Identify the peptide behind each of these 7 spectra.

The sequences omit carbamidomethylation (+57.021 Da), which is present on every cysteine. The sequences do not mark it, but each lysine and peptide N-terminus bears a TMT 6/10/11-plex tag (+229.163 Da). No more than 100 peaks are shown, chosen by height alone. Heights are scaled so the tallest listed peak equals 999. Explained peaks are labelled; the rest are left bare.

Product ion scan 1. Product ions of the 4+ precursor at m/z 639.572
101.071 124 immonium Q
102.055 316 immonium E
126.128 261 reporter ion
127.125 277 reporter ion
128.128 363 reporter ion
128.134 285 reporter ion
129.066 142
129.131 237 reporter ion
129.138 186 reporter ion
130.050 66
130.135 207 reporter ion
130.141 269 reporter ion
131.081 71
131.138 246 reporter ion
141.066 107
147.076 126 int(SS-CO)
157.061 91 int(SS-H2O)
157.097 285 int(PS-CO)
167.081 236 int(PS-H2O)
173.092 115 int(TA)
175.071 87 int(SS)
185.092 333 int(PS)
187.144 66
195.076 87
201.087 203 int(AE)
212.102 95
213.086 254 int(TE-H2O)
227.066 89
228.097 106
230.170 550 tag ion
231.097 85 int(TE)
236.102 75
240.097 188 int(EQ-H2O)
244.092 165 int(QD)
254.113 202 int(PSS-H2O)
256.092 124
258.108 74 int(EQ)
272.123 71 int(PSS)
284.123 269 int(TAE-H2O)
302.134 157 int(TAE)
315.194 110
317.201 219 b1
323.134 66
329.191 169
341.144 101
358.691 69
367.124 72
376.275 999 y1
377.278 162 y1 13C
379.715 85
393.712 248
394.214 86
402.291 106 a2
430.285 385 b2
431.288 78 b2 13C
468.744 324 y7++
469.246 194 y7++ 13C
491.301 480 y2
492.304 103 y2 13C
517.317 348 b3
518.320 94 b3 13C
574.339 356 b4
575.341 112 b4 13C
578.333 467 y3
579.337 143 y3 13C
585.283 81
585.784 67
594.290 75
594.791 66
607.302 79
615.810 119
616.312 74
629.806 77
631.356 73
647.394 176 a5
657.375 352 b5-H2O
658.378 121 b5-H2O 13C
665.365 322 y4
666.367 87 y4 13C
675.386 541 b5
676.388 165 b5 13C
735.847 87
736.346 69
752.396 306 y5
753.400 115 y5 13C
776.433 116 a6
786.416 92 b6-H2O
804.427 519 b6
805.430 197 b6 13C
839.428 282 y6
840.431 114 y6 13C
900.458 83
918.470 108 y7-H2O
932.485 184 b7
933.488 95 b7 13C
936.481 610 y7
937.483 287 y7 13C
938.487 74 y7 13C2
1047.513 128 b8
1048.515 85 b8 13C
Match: SISGTEQDGTAETLPSSSSDK
Est. probability: 99%
Observed mass: 2554.259 Da
Order taken from the database: G9-L14

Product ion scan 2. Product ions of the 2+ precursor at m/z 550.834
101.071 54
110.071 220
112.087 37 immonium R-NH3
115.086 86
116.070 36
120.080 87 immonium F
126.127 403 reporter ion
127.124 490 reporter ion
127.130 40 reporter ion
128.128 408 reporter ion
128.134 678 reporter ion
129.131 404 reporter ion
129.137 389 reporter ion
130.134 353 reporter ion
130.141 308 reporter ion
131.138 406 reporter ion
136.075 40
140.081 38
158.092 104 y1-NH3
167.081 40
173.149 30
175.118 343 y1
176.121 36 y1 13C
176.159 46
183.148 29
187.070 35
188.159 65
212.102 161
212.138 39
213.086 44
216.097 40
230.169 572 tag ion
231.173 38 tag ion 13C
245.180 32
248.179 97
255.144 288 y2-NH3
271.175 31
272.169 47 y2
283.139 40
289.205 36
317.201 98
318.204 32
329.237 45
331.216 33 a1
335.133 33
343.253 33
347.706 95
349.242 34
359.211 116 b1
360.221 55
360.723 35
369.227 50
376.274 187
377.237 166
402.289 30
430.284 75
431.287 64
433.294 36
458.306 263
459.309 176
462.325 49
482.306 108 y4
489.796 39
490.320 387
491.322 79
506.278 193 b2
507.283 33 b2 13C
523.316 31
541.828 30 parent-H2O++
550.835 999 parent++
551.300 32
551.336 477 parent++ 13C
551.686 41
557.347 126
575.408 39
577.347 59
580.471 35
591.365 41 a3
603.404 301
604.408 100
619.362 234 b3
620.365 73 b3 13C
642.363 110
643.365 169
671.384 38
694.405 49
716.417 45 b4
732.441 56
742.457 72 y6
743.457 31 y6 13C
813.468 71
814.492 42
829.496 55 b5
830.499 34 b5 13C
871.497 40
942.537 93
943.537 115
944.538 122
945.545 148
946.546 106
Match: EFIPLPR
Est. probability: 98%
Observed mass: 1099.653 Da
Order taken from the database: none

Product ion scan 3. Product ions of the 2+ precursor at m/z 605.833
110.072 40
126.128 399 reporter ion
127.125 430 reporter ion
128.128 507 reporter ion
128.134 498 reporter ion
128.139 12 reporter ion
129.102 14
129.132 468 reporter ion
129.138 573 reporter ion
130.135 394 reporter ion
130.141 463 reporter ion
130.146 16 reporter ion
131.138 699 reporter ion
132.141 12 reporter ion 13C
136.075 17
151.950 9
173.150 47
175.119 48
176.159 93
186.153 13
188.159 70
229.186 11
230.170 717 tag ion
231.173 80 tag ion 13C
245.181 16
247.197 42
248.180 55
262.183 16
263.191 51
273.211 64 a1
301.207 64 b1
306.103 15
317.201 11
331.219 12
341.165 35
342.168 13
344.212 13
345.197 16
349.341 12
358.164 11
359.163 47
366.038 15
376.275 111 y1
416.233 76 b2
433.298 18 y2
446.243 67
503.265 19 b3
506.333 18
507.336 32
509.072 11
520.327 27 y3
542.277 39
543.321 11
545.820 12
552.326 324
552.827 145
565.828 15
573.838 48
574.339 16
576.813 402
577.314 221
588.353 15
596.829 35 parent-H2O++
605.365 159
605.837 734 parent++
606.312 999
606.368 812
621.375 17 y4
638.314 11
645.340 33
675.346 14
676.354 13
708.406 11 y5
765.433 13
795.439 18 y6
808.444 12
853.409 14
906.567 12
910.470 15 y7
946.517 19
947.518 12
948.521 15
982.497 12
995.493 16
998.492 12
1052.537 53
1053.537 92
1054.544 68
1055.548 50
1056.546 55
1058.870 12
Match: ADSSTSGK
Est. probability: 90%
Observed mass: 1209.651 Da
Order taken from the database: none

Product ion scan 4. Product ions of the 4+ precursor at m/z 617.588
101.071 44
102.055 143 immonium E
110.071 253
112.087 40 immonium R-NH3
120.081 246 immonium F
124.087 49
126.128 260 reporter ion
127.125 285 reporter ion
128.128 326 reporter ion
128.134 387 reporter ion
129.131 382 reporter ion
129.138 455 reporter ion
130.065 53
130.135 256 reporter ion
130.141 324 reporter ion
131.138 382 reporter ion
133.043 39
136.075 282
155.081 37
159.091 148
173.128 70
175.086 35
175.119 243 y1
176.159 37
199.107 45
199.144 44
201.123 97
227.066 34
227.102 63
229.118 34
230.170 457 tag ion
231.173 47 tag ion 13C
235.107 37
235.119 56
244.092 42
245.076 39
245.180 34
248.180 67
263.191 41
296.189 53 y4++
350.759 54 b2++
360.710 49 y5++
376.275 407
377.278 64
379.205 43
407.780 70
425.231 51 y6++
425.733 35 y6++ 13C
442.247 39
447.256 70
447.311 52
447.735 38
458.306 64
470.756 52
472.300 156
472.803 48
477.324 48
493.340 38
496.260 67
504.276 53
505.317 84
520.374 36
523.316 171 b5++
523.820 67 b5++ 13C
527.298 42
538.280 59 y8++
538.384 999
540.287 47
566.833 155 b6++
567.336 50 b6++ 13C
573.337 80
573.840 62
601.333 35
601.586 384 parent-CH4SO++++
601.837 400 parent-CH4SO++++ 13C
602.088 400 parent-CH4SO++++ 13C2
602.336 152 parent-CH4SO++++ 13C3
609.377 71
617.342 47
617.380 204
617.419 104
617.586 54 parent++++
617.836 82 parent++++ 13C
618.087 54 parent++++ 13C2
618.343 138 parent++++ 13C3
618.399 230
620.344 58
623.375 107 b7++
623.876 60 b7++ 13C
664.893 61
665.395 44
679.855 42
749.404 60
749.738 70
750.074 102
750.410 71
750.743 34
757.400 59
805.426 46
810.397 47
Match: LKTEDSLM(+15.99)PEEEFLRR
Est. probability: 99%
Observed mass: 2466.323 Da
Order taken from the database: L1-K2, T3-D5, P9-E10, F13-R15

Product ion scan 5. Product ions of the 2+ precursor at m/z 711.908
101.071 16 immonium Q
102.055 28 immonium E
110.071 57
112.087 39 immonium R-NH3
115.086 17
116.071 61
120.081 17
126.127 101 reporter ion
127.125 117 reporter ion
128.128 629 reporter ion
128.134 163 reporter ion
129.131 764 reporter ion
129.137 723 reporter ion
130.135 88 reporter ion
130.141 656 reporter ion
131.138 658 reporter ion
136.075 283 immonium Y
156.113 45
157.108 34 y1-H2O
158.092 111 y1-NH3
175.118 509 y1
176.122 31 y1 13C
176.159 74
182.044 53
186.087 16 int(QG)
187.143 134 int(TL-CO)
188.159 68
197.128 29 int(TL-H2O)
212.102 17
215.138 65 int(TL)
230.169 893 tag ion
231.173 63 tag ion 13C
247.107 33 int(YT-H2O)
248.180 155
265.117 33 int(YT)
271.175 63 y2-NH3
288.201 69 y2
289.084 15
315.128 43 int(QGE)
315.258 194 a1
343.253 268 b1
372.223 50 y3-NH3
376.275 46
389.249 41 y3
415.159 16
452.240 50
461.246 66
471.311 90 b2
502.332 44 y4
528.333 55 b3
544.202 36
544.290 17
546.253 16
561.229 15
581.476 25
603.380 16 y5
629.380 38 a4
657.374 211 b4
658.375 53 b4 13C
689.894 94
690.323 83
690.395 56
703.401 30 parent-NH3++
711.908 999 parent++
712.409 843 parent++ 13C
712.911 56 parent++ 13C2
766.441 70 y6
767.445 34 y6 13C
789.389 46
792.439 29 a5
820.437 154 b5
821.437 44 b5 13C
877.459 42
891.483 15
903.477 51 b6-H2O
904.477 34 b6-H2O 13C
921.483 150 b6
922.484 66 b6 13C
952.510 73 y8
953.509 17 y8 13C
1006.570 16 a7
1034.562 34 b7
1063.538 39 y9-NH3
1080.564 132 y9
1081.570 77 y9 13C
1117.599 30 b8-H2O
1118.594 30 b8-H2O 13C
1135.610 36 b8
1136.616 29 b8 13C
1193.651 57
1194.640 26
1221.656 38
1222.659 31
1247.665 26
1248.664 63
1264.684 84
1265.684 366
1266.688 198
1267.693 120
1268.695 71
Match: IQGEYTLTLR
Est. probability: 99%
Observed mass: 1421.801 Da
Order taken from the database: none

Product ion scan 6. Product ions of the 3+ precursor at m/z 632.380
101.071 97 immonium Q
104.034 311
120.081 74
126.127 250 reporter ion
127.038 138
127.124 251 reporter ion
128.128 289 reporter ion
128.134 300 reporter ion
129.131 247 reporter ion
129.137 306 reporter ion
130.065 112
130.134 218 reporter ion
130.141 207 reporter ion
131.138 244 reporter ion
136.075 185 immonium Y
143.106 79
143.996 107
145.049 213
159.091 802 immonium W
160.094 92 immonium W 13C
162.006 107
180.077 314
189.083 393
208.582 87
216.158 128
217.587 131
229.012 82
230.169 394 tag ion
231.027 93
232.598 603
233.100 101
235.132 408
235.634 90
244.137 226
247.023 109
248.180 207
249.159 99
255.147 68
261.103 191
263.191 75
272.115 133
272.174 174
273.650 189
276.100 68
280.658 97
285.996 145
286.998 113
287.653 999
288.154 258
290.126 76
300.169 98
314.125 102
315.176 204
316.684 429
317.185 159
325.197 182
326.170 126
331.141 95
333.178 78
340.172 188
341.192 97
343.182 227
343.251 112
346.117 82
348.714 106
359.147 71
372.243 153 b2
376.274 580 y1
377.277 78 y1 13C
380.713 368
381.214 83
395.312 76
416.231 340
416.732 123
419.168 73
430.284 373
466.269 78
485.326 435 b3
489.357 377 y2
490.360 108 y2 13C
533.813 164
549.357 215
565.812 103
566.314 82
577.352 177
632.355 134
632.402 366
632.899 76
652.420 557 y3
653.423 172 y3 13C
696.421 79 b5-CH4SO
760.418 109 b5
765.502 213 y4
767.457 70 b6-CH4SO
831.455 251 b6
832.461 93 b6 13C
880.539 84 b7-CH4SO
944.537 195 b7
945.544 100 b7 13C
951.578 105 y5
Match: AAIM(+15.99)QALWLYIK
Est. probability: 90%
Observed mass: 1894.118 Da
Order taken from the database: A1-A2, M4-Q5

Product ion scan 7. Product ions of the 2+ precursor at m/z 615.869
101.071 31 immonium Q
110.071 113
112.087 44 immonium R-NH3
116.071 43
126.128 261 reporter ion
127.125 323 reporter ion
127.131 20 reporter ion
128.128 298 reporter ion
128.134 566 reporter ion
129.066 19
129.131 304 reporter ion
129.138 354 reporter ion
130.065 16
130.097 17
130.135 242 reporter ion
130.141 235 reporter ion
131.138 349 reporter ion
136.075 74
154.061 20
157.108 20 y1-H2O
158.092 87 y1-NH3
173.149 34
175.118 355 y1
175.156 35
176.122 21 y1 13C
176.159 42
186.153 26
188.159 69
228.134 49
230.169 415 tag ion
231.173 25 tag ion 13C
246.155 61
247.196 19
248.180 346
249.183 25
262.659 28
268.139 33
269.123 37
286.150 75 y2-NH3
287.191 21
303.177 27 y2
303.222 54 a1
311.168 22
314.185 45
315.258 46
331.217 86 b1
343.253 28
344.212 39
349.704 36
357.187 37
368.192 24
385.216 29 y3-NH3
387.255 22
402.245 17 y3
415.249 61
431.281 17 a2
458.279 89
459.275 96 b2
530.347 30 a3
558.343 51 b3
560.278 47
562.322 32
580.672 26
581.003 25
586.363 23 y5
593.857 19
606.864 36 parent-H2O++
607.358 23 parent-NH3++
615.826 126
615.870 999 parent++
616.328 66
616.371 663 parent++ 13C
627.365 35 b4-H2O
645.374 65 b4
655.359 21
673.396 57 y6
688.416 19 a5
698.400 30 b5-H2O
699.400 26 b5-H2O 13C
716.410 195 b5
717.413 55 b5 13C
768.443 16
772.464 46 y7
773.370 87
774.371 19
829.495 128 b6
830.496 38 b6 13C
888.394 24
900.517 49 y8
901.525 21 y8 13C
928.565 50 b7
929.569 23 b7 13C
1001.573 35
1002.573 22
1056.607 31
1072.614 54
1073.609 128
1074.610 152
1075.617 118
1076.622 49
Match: TQVSAIVQR
Est. probability: 99%
Observed mass: 1229.723 Da
Order taken from the database: none

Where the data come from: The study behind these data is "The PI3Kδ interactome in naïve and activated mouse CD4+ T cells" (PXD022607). The sample derives from Mus musculus. Sample details: material: CD4+ T cell blasts; extract: streptavidin affinity purification; mixed: p110δ-AviTag vs control pull-down, unstimulated vs TCR-stimulated. The sample was digested using trypsin. The fragmentation method was HCD, and the measurements were made on Q Exactive Plus.